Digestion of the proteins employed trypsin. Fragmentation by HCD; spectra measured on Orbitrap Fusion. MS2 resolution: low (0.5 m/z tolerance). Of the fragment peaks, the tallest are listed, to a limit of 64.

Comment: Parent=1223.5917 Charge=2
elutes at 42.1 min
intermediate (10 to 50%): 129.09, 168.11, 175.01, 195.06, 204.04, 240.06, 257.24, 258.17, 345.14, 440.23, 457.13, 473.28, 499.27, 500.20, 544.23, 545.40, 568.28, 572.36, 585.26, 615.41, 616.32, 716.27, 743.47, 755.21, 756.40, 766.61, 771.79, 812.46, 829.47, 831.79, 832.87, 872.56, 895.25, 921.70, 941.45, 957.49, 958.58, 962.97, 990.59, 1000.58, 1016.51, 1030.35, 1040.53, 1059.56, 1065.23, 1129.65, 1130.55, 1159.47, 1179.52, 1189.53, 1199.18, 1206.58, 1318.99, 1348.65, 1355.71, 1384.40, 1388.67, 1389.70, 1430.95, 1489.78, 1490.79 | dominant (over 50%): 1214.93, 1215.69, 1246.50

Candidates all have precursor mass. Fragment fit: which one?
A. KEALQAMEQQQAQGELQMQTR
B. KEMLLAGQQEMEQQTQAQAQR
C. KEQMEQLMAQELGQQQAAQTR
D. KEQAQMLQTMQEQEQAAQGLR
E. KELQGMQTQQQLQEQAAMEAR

KEQAQMLQTMQEQEQAAQGLR (D). Matched b and y ions: 6 for A, 7 for B, 4 for C, 19 for D and 5 for E.

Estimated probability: 0.99
Peak annotations: 175.01 [y1] | 240.06 [b2-H2O] | 345.14 [y3] | 440.23 [b4-NH3] | 457.13 [b4] | 473.28 [y4] | 544.23 [y5] | 568.28 [b5-NH3] | 585.26 [b5] | 615.41 [y6] | 616.32 [y6+i] | 716.27 [b6] | 743.47 [y7] | 812.46 [b7-NH3] | 829.47 [b7] | 872.56 [y8] | 957.49 [b8] | 1000.58 [y9] | 1040.53 [b9-H2O] | 1129.65 [y10] | 1130.55 [y10+i] | 1189.53 [b10] | 1214.93 [precursor-H2O^2] | 1388.67 [y12] | 1389.70 [y12+i] | 1489.78 [y13] | 1490.79 [y13+i]